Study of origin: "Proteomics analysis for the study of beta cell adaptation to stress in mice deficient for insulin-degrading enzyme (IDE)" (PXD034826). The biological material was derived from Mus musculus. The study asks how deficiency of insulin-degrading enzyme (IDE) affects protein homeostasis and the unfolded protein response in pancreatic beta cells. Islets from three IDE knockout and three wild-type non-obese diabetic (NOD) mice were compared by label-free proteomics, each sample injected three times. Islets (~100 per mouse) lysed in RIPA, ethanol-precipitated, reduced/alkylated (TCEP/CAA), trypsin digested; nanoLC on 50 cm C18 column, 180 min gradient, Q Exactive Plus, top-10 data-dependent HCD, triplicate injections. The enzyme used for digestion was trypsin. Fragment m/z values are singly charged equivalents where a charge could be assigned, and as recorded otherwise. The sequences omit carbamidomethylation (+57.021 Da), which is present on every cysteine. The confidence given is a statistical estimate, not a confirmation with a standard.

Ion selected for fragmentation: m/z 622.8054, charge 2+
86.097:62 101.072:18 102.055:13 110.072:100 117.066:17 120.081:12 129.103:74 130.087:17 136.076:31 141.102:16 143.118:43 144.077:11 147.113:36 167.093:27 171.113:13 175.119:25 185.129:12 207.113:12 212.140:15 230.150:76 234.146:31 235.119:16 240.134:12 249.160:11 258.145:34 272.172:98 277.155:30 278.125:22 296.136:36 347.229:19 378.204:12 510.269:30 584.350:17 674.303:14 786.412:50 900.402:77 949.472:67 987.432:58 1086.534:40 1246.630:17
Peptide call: ASHYSDQLAPR (0.99)
PTMs: none | Formula: C53H81N17O18 | Error: +1.4 ppm | Intensity explained: 44% | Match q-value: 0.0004 | Taxon: Mus musculus
What each peak is:
- imm(L/I), 86.097
- imm(Q), 101.072
- imm(H), 110.072
- imm(Y), 136.076
- y1, 175.119
- internal LA, 185.129
- y2, 272.172
- b3-H2O, 278.125
- b3, 296.136
- y5, 584.350
- y7, 786.412
- y8, 949.472
- y9, 1086.534